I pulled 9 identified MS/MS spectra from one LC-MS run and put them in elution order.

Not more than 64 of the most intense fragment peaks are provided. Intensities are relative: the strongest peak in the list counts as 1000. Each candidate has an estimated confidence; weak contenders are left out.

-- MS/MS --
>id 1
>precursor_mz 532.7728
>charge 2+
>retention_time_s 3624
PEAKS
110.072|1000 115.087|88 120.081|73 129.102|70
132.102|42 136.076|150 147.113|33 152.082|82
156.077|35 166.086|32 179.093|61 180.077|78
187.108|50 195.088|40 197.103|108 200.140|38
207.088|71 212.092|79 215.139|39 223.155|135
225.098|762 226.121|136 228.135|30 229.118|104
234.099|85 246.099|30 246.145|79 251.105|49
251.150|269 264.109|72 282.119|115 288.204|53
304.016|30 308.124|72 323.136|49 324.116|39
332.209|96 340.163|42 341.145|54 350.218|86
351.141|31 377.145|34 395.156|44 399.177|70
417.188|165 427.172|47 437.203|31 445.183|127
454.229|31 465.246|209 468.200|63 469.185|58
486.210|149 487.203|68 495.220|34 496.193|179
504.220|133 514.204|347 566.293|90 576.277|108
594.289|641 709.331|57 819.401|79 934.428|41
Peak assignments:
- y5, 594.289
- y6, 709.331
- a2, 215.139
- Imm-Y, 136.076
Putative IDs:
#1 ELIDAYANR: 0.90

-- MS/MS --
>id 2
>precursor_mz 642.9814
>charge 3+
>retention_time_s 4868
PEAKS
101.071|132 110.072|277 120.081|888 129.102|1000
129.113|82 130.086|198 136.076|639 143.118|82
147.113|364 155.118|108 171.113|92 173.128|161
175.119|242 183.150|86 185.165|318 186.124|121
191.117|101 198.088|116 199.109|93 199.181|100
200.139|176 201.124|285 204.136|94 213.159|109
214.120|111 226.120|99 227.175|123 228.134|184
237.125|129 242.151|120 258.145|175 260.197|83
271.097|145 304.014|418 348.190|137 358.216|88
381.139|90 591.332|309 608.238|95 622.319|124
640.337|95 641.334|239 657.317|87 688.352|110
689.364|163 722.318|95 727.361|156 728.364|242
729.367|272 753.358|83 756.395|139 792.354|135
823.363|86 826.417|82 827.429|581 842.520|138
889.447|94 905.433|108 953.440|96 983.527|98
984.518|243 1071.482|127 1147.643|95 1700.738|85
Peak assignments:
- y1, 147.113
- y5, 622.319
- y6, 753.358
- y8, 953.440
- b2, 171.113
- b8, 756.395
- b9, 827.429
- y1-H2O, 129.102
- y1-NH3, 130.086
- y6-CH4SO, 689.364
- y8-CH4SO, 889.447
- y17-H2O^2+, 905.433
- b4-NH3^2+, 199.109
- a2, 143.118
- a3, 258.145
- Imm-Q, 101.071
- Imm-F, 120.081
Putative IDs:
#1 VADKGGDIAFAEMTM(+15.99)VQK: 0.85

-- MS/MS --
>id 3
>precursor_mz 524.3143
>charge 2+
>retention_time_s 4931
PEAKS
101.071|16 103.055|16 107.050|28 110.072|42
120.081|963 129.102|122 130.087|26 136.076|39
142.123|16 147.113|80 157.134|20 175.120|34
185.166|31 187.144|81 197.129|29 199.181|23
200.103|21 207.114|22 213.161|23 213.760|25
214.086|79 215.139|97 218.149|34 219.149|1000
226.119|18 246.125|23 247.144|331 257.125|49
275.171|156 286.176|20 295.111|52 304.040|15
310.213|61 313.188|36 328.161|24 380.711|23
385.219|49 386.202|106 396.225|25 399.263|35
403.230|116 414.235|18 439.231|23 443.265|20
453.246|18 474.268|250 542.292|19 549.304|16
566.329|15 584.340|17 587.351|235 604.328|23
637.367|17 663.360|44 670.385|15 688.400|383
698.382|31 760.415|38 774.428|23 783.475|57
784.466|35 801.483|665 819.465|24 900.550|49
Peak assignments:
- y1, 147.113
- y2, 218.149
- y3, 275.171
- y4, 403.230
- y5, 474.268
- y6, 587.351
- y7, 688.400
- y8, 801.483
- y9, 900.550
- b2, 247.144
- y1-H2O, 129.102
- y1-NH3, 130.087
- y4-H2O, 385.219
- y4-NH3, 386.202
- y7-H2O, 670.385
- y8-H2O, 783.475
- b4-H2O, 443.265
- a2, 219.149
- internal VL-CO, 185.166
- internal LT-CO, 187.144
- internal LT-H2O, 197.129
- internal AQ, 200.103
- internal VL, 213.161
- internal LT, 215.139
- internal AQG, 257.125
- internal TLA, 286.176
- internal LAQ, 313.188
- internal AQGA, 328.161
- internal LTLA, 399.263
- internal TLAQ, 414.235
- Imm-Q, 101.071
- Imm-F, 120.081
Putative IDs:
#1 FVLTLAQGAK: 0.99

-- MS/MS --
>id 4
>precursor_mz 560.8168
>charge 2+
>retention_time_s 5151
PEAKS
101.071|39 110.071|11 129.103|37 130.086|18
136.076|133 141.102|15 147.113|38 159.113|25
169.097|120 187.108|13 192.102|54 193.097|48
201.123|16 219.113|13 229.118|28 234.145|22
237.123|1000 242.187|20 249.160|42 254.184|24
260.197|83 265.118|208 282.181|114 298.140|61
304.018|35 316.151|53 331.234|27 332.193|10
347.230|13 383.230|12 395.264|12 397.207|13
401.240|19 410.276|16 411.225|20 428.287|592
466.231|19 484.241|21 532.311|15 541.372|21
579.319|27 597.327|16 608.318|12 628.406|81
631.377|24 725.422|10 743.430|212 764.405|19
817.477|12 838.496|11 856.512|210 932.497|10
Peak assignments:
- y1, 147.113
- y2, 260.197
- y3, 331.234
- y4, 428.287
- y5, 541.372
- y6, 628.406
- y7, 743.430
- y8, 856.512
- b2, 265.118
- y1-H2O, 129.103
- y1-NH3, 130.086
- y2-H2O, 242.187
- y4-H2O, 410.276
- y7-H2O, 725.422
- y8-H2O, 838.496
- a2, 237.123
- internal PA-CO, 141.102
- internal PA, 169.097
- internal SI, 201.123
- internal ID, 229.118
- internal IPA, 282.181
- internal IDS-H2O, 298.140
- internal IDS, 316.151
- internal IPAI, 395.264
- Imm-Y, 136.076
Putative IDs:
#1 TYIDSIPAIK: 0.99

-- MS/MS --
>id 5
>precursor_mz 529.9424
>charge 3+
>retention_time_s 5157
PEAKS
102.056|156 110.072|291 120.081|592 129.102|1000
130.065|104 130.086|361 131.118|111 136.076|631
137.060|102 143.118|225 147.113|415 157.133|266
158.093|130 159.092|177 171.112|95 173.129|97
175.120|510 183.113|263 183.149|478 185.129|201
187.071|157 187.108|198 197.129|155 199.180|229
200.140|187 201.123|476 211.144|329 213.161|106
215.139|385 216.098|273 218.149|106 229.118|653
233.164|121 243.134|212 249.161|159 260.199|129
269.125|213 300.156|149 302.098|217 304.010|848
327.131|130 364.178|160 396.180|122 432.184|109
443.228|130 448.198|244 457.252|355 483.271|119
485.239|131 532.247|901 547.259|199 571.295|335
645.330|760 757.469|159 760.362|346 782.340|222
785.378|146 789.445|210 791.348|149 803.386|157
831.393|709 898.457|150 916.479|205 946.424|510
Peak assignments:
- y1, 175.120
- y4, 457.252
- y5, 571.295
- b3, 448.198
- b4, 547.259
- b6, 791.348
- b6^2+, 396.180
- y1-NH3, 158.093
- Imm-H, 110.072
- Imm-F, 120.081
- Imm-Y, 136.076
Putative IDs:
#1 FYHVPM(+15.99)ILNPQGR: 0.99

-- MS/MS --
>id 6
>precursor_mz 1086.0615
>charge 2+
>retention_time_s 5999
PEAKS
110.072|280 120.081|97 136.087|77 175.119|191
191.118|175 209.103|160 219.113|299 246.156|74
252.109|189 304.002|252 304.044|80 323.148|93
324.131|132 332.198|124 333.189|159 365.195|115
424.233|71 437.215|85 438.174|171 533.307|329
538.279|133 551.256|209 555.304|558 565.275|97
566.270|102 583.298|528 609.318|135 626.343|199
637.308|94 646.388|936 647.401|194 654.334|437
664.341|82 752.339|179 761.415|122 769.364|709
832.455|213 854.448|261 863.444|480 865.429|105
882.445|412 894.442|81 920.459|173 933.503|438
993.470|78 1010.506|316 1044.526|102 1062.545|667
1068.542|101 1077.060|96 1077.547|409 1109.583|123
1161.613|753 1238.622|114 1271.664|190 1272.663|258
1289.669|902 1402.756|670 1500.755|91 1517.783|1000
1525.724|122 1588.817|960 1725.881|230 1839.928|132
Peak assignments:
- y1, 175.119
- y2, 246.156
- y3, 333.189
- y5, 533.307
- y6, 646.388
- y7, 761.415
- y8, 832.455
- y9, 933.503
- y10, 1062.545
- y11, 1161.613
- y12, 1289.669
- y13, 1402.756
- y14, 1517.783
- y15, 1588.817
- y16, 1725.881
- y16^2+, 863.444
- y17, 1839.928
- y17^2+, 920.459
- b2, 219.113
- b3, 332.198
- b5, 583.298
- b6, 654.334
- b7, 769.364
- b8, 882.445
- b9, 1010.506
- b10, 1109.583
- b11, 1238.622
- b14, 1525.724
- y10-H2O, 1044.526
- y12-H2O, 1271.664
- y14-NH3, 1500.755
- b5-NH3, 566.270
- b6-NH3, 637.308
- b7-NH3, 752.339
- b8-NH3, 865.429
- b9-NH3, 993.470
- a2, 191.118
- a5, 555.304
- a6, 626.343
- a8, 854.448
- p-H2O^2+, 1077.060
- p-NH3^2+, 1077.547
- internal HA, 209.103
- internal NH, 252.109
- internal NHA, 323.148
- internal HAD, 324.131
- internal LNH, 365.195
- internal HADI, 437.215
- internal NHAD, 438.174
- Imm-H, 110.072
- Imm-F, 120.081
- y12-H2O M+1, 1272.663
Putative IDs:
#1 AFLNHADIQVETADISLSAR: 0.99

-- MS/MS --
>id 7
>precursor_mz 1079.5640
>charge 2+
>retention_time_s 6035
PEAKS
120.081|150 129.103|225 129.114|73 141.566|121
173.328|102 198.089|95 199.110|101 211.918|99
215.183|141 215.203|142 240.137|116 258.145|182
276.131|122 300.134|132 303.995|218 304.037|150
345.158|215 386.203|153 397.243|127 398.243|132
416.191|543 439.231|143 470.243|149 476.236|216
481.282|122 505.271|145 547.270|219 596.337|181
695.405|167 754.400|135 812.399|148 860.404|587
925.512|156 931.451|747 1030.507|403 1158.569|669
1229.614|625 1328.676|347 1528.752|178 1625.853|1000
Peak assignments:
- y4, 476.236
- y5, 547.270
- y10, 860.404
- y11, 931.451
- y12, 1030.507
- y14, 1158.569
- y15, 1229.614
- y16, 1328.676
- y19, 1625.853
- y1-H2O, 129.103
- y2-H2O, 258.145
- internal PTVV, 397.243
- Imm-F, 120.081
Putative IDs:
#1 FGVSAAPTVVAGAVAGGGAAAAEEK: 0.90

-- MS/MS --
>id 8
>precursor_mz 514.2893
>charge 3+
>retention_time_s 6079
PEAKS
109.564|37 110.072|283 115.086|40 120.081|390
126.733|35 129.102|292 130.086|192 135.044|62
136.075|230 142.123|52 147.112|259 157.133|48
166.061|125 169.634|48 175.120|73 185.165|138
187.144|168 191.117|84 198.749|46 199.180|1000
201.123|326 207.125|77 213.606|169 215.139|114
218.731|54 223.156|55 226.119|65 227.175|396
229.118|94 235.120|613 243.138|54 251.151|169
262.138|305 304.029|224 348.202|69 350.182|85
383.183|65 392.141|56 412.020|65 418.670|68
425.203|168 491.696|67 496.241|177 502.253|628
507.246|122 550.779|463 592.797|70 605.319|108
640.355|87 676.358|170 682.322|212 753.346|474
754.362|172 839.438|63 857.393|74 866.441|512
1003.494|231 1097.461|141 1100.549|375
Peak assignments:
- y1, 147.112
- y2, 262.138
- y3, 425.203
- y4, 496.241
- y5, 682.322
- y7, 866.441
- y8, 1003.494
- y8^2+, 502.253
- y9, 1100.549
- y9^2+, 550.779
- b2, 227.175
- b11^2+, 640.355
- y1-H2O, 129.102
- y1-NH3, 130.086
- y10-NH3^2+, 592.797
- a2, 199.180
- internal IT-CO, 187.144
- internal PH-CO, 207.125
- internal IT, 215.139
- internal HL-CO, 223.156
- internal PH, 235.120
- internal HL, 251.151
- internal PHL, 348.202
- internal PHLAW, 605.319
- internal PHLAWA, 676.358
- Imm-H, 110.072
- Imm-Y, 136.075
Putative IDs:
#1 ILITPHLAWAYDK: 0.99

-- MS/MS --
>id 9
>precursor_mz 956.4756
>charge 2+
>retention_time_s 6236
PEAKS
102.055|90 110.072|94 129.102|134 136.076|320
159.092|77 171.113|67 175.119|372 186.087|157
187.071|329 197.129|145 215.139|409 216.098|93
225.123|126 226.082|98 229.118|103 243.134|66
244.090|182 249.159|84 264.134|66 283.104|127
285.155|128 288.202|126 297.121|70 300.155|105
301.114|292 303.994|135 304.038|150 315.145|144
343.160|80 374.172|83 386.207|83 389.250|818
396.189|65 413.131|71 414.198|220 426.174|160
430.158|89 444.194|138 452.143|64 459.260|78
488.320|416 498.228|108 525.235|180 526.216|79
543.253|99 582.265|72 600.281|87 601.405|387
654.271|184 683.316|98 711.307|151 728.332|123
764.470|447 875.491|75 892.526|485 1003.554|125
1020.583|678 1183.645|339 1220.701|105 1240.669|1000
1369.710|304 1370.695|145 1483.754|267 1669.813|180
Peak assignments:
- y1, 175.119
- y2, 288.202
- y3, 389.250
- y4, 488.320
- y5, 601.405
- y6, 764.470
- y7, 892.526
- y8, 1020.583
- y9, 1183.645
- y10, 1240.669
- y11, 1369.710
- y12, 1483.754
- y14, 1669.813
- b2, 243.134
- b3, 300.155
- y7-NH3, 875.491
- y8-NH3, 1003.554
- b2-H2O, 225.123
- b5-H2O, 525.235
- b5-NH3, 526.216
- b6-H2O, 654.271
- a1, 102.055
- a2, 215.139
- internal IG, 171.113
- internal GE, 187.071
- internal EN-CO, 216.098
- internal EN-H2O, 226.082
- internal EN, 244.090
- internal GEN-H2O, 283.104
- internal GEN, 301.114
- internal IGEN, 414.198
- internal GENE, 430.158
- Imm-Y, 136.076
Putative IDs:
#1 EIGENEGYQQYLVTIR: 0.99

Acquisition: The sample under study is from Helicobacter cinaedi CCUG 18818 = ATCC BAA-847. Recorded for this sample: strain: ATCC BAA-847. For digestion, trypsin was used. Run on Q Exactive HF.